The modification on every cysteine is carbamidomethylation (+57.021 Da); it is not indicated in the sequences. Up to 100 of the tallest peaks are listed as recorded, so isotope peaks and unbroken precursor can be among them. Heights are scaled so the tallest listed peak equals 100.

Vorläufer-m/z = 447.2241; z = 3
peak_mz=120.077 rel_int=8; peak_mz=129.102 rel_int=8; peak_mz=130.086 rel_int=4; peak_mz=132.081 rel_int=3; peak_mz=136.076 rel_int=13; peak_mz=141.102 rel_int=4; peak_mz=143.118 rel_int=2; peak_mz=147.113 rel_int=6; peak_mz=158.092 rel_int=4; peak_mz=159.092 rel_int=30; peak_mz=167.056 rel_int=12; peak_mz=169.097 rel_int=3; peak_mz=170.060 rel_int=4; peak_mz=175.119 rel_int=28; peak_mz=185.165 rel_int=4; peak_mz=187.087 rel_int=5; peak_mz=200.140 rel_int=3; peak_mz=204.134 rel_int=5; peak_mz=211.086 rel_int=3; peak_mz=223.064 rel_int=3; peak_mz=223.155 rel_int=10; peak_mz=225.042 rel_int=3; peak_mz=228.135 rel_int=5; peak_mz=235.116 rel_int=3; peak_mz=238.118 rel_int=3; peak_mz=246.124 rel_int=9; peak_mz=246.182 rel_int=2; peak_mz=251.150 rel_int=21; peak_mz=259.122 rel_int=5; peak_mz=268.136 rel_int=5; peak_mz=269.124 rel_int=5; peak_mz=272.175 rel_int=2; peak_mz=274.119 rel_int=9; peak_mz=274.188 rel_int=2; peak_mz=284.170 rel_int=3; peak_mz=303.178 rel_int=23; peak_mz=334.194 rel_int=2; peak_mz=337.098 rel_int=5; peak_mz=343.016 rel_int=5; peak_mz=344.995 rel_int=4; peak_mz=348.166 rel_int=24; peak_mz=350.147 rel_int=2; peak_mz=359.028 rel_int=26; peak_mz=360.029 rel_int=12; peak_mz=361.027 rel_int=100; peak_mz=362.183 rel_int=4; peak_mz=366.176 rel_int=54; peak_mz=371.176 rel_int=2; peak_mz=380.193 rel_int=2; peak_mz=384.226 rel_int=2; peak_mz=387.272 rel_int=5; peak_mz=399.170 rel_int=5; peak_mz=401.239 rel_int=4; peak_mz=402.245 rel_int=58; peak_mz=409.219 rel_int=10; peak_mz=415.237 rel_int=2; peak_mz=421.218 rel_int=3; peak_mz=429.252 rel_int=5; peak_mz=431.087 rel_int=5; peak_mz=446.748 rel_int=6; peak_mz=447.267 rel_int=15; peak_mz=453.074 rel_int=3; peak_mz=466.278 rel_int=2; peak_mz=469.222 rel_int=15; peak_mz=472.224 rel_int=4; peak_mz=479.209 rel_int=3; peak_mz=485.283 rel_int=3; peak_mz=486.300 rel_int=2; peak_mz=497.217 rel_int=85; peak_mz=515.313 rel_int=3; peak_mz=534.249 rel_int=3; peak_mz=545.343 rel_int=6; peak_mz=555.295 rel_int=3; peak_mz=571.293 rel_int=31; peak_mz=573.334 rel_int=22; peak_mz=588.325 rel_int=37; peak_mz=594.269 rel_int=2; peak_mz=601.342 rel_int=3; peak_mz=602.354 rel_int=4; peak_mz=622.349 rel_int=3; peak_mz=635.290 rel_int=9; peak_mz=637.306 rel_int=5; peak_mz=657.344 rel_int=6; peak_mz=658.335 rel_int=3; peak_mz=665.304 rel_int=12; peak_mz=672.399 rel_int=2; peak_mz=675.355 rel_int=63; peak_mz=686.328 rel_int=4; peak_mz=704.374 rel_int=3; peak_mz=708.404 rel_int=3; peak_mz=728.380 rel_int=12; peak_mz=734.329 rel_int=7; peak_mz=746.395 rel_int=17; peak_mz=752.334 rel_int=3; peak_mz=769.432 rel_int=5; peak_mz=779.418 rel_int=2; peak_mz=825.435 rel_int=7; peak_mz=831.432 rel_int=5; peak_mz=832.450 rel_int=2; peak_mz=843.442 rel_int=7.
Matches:
1. HLDMPASWVQR: 99%
Formula: C59H90N18O16S
Calculated monoisotopic mass: 1338.6503 Da
Matched intensity: 57%
Backbone bonds with an ion: 9 of 10
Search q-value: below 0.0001
Precursor neutral mass: 1338.650 Da
Stretches of unproven order: H1-L2
Fragment matches:
ion	m/z
int(PA-CO)	141.102
y1-NH3	158.092
imm W	159.092
int(PA)	169.097
y1	175.119
int(VQ-CO)	200.140
a2	223.155
int(VQ)	228.135
int(SW-CO)	246.124
b2	251.150
int(SW)	274.119
y2	303.178
b3-H2O	348.166
b3	366.176
y3	402.245
a4	469.222
b4-H2O	479.209
b4	497.217
y4-NH3	571.293
y4	588.325
b5	594.269
y5-H2O	657.344
y5-NH3	658.335
b6	665.304
y5	675.355
y6-H2O	728.380
b7-H2O	734.329
y6	746.395
b7	752.334
y7-H2O	825.435
y7	843.442

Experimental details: Conditions of this sample: organism: Cuerna striata; material: spermatostyles (pooled from several males); extract: SDS-PAGE gel slice, in-gel tryptic digest; fraction: gel slice 2. Digestion protease: trypsin. Acquisition was done on Orbitrap Fusion Lumos.